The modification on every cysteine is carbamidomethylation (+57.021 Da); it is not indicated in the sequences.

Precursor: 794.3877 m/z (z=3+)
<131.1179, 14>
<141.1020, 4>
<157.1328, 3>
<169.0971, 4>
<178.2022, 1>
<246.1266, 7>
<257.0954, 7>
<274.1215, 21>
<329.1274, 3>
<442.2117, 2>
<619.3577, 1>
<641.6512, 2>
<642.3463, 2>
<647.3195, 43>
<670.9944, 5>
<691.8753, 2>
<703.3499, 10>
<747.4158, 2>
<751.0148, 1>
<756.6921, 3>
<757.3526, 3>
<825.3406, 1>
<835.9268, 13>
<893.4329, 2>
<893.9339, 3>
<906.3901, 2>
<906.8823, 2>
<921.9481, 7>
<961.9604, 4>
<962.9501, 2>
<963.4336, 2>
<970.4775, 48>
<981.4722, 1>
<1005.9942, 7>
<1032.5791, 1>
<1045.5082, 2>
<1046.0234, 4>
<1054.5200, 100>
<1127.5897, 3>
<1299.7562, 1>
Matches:
- LCPAPGDCQVRPPGEQPFLSR (prob. 99%)
Chemical formula: C102H161N31O31S2; Calculated monoisotopic mass: 2380.1416 Da; Mass error: -0.1 ppm; Backbone bonds with an ion: 12 of 20; Measured neutral mass: 2380.141 Da
Assignments: 619.3577: y5, 747.4158: y6, 1127.5897: y10, 642.3463: y11++, 691.8753: y12++, 835.9268: y14++, 893.4329: y15++, 921.9481: y16++, 970.4775: y17++, 1005.9942: y18++, 670.9944: y18+++, 1054.5200: y19++, 703.3499: y19+++, 756.6921: y20+++, 274.1215: b2, 442.2117: b4, 961.9604: y17-NH3++, 1045.5082: y19-H2O++, 246.1266: a2, 141.1020: internal-PA-CO, 169.0971: internal-PA, 329.1274: internal-CPA, 893.9339: y15++ M+1

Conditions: Recorded for this sample: run type: standard. The fragmentation method was HCD. Material: synthetic peptides.